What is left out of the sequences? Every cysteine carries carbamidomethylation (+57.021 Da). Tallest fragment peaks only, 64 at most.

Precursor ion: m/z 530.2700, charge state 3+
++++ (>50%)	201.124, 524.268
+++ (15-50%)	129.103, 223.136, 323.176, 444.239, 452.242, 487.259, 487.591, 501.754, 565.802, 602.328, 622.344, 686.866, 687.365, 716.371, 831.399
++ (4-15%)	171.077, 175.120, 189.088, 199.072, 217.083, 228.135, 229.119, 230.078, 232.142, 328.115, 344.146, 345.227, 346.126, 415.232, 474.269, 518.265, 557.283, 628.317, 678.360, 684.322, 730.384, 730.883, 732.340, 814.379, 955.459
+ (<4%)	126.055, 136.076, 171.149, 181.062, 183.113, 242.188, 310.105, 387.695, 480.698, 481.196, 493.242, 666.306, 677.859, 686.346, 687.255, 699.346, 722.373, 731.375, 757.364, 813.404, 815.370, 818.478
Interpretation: ESQ(deam)LKDLEAENRR (0.99)
Molecular formula: C64H109N21O26
Theoretical neutral mass: 1587.7853 Da
Error: +1.8 ppm
Protein: RUN domain-containing protein 3A (RUNDC3A, Q59EK9)
Position in protein: 276-288
Species: Homo sapiens
Measured neutral mass: 1587.788 Da
Stretches of unproven order: A9-E10, N11-R12
Labelled peaks: 175.120 is y1, 189.088 is a2, 199.072 is b2-H2O, 201.124 is internal DL-CO, 217.083 is b2, 223.136 is y3++, 229.119 is internal DL, 242.188 is internal LK, 323.176 is y5++, 328.115 is b3-H2O, 346.126 is b3, 387.695 is y6++, 415.232 is y10+++, 444.239 is y7++, 487.259 is y12+++, 487.591 is y12+++ 13C, 493.242 is y8-NH3++, 501.754 is y8++, 524.268 is precursor-H2O+++, 557.283 is y4-NH3, 565.802 is y9++, 622.344 is y10++, 628.317 is y5-NH3, 677.859 is y11-H2O++, 684.322 is b6-H2O, 686.866 is y11++, 687.365 is y11++ 13C, 730.384 is y12++, 730.883 is y12++ 13C, 757.364 is y6-NH3

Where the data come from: In terms of species, the sample is from Homo sapiens. The digestion used trypsin. Peptide fragmentation: HCD.